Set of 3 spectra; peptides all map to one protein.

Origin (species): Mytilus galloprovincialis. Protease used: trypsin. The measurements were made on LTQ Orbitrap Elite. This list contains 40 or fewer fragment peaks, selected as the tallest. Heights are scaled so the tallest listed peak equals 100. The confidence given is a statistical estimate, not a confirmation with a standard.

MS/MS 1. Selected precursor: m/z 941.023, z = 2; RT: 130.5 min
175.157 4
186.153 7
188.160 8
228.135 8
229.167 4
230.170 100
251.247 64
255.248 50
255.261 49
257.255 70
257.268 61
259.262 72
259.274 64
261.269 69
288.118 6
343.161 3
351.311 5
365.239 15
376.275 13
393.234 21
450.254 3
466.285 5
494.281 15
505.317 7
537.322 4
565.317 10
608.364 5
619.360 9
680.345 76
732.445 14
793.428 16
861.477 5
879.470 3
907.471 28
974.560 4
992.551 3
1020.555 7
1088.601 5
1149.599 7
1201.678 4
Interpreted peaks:
- 376.28: y1
- 505.32: y2
- 619.36: y3
- 732.45: y4
- 393.23: b1
- 494.28: b2
- 565.32: b3
- 680.35: b4
- 793.43: b5
- 907.47: b6
- 1020.56: b7
- 1149.60: b8
- 365.24: a1
- 466.29: a2
- 537.32: a3
- 879.47: a6
- 288.12: internal-TAD
- 343.16: internal-DIN
- 230.17: intact tag
Putative peptide: (+229.16)-YTADINLELNEK(+229.16)
Estimated confidence: 99%

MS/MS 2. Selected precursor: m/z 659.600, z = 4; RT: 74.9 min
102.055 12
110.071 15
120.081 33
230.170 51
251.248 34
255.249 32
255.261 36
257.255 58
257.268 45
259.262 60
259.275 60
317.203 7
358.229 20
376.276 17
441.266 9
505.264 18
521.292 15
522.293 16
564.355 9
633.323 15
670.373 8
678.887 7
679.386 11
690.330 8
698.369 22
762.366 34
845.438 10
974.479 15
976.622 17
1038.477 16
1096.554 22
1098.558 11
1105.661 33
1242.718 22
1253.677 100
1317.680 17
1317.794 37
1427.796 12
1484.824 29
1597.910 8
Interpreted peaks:
- 376.28: y1
- 976.62: y4
- 1105.66: y5
- 1242.72: y6
- 678.89: y7^2
- 1427.80: y8
- 1484.82: y9
- 1597.91: y10
- 358.23: b1
- 505.26: b2
- 633.32: b3
- 762.37: b4
- 1038.48: b6
- 670.37: y7-NH3^2
- 441.27: b2-CH4SO
- 698.37: b4-CH4SO
- 845.44: b5-CH4SO
- 974.48: b6-CH4SO
- 102.06: immonium E
- 110.07: immonium H
- 120.08: immonium F
- 230.17: intact tag
- 679.39: y7^2 iso1
Putative peptide: (+229.16)-QM(+15.99)QEFEIGANHEENK(+229.16)K(+229.16)
Estimated confidence: 99%

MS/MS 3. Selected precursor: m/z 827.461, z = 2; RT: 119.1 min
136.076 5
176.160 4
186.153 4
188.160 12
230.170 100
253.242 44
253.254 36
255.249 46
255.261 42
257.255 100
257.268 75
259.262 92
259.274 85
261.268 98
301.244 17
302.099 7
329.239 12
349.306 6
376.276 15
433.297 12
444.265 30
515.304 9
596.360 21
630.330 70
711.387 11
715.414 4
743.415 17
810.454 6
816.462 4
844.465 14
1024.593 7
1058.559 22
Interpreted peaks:
- 376.28: y1
- 433.30: y2
- 596.36: y3
- 711.39: y4
- 810.45: y5
- 1024.59: y7
- 329.24: b1
- 444.27: b2
- 515.30: b3
- 630.33: b4
- 743.42: b5
- 844.47: b6
- 1058.56: b8
- 301.24: a1
- 715.41: a5
- 816.46: a6
- 302.10: internal-DAD
- 136.08: immonium Y
- 230.17: intact tag
Putative peptide: (+229.16)-VDADLTVDYGK(+229.16)
Estimated confidence: 99%

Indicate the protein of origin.
Vitellogenin domain-containing protein (MGAL_10B068583, A0A8B6DJL7).